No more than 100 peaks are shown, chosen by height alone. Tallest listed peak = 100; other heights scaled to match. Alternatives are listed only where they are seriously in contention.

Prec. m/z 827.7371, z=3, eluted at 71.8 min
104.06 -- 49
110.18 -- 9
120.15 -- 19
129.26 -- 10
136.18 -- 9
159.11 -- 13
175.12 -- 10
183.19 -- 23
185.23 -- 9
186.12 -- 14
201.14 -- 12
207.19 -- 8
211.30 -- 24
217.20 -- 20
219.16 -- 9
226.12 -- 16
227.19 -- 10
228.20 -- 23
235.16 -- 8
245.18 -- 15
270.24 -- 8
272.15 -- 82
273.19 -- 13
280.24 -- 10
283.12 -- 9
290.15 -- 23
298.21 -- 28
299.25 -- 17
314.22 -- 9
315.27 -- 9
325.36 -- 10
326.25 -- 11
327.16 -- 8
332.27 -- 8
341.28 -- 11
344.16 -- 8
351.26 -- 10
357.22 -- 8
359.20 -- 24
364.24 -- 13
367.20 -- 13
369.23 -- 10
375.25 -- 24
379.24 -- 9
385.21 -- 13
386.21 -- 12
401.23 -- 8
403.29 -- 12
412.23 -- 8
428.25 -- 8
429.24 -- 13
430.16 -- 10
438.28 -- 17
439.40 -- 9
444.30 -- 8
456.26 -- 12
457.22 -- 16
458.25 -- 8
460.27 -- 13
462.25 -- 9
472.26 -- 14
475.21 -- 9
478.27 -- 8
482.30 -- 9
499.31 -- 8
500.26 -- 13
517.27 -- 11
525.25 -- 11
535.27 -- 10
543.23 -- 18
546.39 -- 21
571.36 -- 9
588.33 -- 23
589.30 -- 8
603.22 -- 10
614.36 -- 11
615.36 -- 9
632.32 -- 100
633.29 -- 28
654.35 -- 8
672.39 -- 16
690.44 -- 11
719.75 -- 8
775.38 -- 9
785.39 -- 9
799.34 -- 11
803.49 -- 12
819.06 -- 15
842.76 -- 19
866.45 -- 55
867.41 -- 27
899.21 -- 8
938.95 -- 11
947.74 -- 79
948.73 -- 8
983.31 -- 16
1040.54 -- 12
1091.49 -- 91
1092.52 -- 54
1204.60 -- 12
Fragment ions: 364.24 y3 +C[Carbamidomethyl]GK, 478.27 y4 +N, 535.27 y5 +G, 632.32 y6 +P, 866.45 y8 +PH, 1091.49 y10 +PQ, 546.39 y10 2+, 1204.60 y11 +L, 719.75 y13 2+ +SF, 899.21 y17 2+, 947.74 y18 2+ +P, 983.31 y19 2+ +A, 159.11 b2 +AS, 290.15 b3 +M, 403.29 b4 +I, 588.33 b6 +NA, 186.12 y2-H2O, 460.27 y4-H2O, 272.15 b3-H2O, 499.31 b5-H2O, 500.26 b5-NH3, 375.25 a4, 385.21 b4-H2O or y7 2+, 517.27 b5 or y5-H2O, 104.06 Imm-M, 110.18 Imm-H, 120.15 Imm-F, 589.30 b6 13C, 633.29 y6 13C, 867.41 y8 13C, 1092.52 y10 13C
Peptide candidates:
* ASMINAPLSSASFLPQPHPGNC[Carbamidomethyl]GK (firm, 99%)
Cleavages seen: 14 of 23 | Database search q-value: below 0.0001 | Residues the ladder does not order: A1-S2, L8-A11, S12-F13, P15-Q16, P17-H18, C22-K24

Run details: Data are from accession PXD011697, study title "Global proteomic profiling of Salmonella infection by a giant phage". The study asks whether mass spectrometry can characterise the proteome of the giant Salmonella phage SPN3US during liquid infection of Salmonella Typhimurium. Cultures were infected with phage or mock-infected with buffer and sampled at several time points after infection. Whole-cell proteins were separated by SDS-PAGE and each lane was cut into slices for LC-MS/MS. The sample: organism: Salmonella enterica serovar Typhimurium; material: cells; medium: M9CA medium with glucose. The proteins underwent trypsin digestion. Instrument for these spectra: Orbitrap Fusion Lumos. MS2 resolution: low (0.5 m/z tolerance).